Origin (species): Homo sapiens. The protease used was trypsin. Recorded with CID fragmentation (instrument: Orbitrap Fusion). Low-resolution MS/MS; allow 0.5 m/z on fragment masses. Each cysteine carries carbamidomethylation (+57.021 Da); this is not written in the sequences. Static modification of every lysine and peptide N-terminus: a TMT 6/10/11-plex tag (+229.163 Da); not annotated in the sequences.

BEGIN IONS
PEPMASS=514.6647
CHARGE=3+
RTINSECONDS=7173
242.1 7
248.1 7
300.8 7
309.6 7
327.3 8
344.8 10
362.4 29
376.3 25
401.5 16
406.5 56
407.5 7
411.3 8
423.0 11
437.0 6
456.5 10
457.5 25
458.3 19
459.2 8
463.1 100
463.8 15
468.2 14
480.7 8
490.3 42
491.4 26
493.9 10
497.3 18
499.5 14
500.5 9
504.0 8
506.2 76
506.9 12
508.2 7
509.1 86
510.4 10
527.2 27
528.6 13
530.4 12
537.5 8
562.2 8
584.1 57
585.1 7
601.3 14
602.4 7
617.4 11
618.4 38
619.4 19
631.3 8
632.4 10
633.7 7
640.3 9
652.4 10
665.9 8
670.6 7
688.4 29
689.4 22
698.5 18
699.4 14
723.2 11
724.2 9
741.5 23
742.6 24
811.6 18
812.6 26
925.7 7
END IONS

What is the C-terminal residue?
K = lysine.

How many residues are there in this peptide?
10 residues long.

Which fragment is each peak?
* 376.3 = y1
* 490.3 = y2
* 618.4 = y3
* 309.6 = y3^2+
* 423.0 = y5^2+
* 698.5 = b5
* 811.6 = b6
* 406.5 = b6^2+
* 463.1 = b7^2+
* 584.1 = b9^2+
* 601.3 = y3-NH3
* 602.4 = y3-NH3 isotope
* 619.4 = y3 isotope

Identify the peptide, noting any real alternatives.
GQIVAILQNK - very strong